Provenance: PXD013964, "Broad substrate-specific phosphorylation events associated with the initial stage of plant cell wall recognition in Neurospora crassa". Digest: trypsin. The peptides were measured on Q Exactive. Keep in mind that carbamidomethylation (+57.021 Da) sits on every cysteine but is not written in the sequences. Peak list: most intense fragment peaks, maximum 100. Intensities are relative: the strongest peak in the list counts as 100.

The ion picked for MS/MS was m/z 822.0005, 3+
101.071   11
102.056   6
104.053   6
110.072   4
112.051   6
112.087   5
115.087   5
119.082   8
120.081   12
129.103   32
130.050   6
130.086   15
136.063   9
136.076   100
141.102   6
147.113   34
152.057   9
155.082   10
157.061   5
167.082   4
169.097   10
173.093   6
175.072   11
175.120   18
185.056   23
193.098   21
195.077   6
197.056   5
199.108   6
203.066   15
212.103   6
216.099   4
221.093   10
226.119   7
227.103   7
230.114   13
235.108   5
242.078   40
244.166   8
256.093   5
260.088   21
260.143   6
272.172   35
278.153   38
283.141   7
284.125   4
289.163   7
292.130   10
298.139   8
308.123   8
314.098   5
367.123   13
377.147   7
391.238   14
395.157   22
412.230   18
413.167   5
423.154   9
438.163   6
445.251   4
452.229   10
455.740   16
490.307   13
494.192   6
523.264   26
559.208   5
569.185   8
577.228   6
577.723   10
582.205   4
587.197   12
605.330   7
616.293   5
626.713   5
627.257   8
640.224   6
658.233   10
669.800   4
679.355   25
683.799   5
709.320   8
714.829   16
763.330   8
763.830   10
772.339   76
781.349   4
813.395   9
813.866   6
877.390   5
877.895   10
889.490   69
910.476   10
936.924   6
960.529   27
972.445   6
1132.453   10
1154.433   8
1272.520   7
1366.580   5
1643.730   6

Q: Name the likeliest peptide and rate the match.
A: DSGYATQPEGEGGS[+79.9663]RDGDDVLMK - confident

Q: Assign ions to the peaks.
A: 101.07 (imm. Q) | 102.06 (imm. E) | 104.05 (imm. M) | 112.09 (imm. R-NH3) | 129.10 (y1-H2O) | 130.09 (y1-NH3) | 136.08 (imm. Y) | 147.11 (y1) | 175.07 (a2) | 185.06 (b2-H2O) | 203.07 (b2) | 242.08 (b3-H2O) | 260.09 (b3) | 260.14 (y2-H2O) | 278.15 (y2) | 284.13 (internal PEG) | 292.13 (internal GYA) | 308.12 (internal SGY) | 391.24 (y3) | 395.16 (a4) | 413.17 (internal PEGE) | 423.15 (b4) | 490.31 (y4) | 494.19 (b5) | 577.23 (b6-H2O) | 605.33 (y5) | 616.29 (y12-H3PO4++) | 709.32 (y14-H3PO4++) | 936.92 (y18-H3PO4++) | 972.45 (y19-H3PO4++) | 1272.52 (y11) | 1643.73 (y16-H3PO4)

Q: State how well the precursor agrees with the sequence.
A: -4.1 ppm, based on a calculated m/z of 822.0039.

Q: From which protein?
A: Calcium/calmodulin-dependent protein kinase type I (camk-2, Q7RVS8), residues 389 to 411.